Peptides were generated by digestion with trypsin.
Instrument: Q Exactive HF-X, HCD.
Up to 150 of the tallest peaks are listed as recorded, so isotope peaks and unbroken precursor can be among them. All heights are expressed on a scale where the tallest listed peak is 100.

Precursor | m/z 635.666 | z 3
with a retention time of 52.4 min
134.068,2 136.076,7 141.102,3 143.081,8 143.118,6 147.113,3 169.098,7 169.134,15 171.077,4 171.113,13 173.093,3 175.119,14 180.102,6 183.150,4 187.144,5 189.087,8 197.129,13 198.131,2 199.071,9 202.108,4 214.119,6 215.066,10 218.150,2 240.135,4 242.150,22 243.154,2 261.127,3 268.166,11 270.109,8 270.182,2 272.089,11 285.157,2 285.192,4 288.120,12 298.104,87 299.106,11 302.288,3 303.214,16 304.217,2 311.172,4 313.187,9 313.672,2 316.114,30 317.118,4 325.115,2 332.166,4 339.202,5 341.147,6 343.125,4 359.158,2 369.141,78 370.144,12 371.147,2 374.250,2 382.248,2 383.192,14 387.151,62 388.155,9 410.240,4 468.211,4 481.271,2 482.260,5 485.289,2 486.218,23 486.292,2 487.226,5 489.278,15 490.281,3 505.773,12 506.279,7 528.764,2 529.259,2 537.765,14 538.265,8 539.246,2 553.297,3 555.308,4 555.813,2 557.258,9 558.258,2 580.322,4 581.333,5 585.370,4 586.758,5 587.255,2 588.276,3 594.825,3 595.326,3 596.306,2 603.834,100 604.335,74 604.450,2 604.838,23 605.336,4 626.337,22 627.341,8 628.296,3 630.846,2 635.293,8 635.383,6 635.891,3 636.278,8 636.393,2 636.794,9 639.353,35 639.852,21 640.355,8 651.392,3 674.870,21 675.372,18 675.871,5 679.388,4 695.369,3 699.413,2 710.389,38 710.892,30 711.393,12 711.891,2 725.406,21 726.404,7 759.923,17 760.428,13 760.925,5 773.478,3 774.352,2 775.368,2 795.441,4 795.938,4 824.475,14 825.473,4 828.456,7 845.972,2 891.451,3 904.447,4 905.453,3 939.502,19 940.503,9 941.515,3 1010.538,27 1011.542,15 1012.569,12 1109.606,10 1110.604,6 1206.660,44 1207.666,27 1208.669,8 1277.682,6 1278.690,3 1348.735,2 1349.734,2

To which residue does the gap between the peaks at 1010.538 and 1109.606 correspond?
For a gap of 99.068, the match is valine (V), with residue mass 99.068.

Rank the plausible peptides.
1. (+42.01)-GDTAVAAAPVADVVHGEKR, 99%

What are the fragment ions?
141.10: int. AP-CO, 143.08: int. AA, 143.12: int. AV-CO, 169.10: int. AP, 169.13: int. PV-CO, 171.11: int. AV, 173.09: int. TA, 175.12: y1, 197.13: int. PV, 198.13: int. PV iso1, 214.12: int. AAA, 215.07: b2, 240.14: int. AAP, 242.15: int. AVA, 243.15: int. AVA iso1, 268.17: int. APV, 288.12: a3, 298.10: b3-H2O, 299.11: b3-H2O iso1, 303.21: y2, 304.22: y2 iso1, 311.17: int. AAAP, 313.19: int. AVAA, 313.67: y5 2+, 316.11: b3, 317.12: b3 iso1, 339.20: int. AAPV, 359.16: a4, 369.14: b4-H2O, 370.14: b4-H2O iso1, 371.15: b4-H2O iso2, 383.19: int. PVAD, 387.15: b4, 388.16: b4 iso1, 468.21: b5-H2O, 482.26: int. PVADV, 486.22: b5, 487.23: b5 iso1, 489.28: y4, 490.28: y4 iso1, 505.77: y9 2+, 506.28: y9 2+ iso1, 529.26: a6, 539.25: b6-H2O, 555.31: y10 2+, 555.81: y10 2+ iso1, 557.26: b6, 558.26: b6 iso1, 581.33: int. PVADVV, 594.83: y11-H2O 2+, 595.33: y11-H2O 2+ iso1, 603.83: y11 2+, 604.34: y11 2+ iso1, 604.84: y11 2+ iso2, 605.34: y11 2+ iso3, 626.34: y5, 627.34: y5 iso1, 628.30: b7, 639.35: y12 2+, 639.85: y12 2+ iso1, 640.36: y12 2+ iso2, 674.87: y13 2+, 675.37: y13 2+ iso1, 675.87: y13 2+ iso2, 710.39: y14 2+, 710.89: y14 2+ iso1, 711.39: y14 2+ iso2, 711.89: y14 2+ iso3, 725.41: y6, 726.40: y6 iso1, 759.92: y15 2+, 760.43: y15 2+ iso1, 760.93: y15 2+ iso2, 795.44: y16 2+, 795.94: y16 2+ iso1, 824.48: y7, 825.47: y7 iso1, 845.97: y17 2+, 939.50: y8, 940.50: y8 iso1, 941.52: y8 iso2, 1010.54: y9, 1011.54: y9 iso1, 1109.61: y10, 1110.60: y10 iso1, 1206.66: y11, 1207.67: y11 iso1, 1208.67: y11 iso2, 1348.74: y13, 1349.73: y13 iso1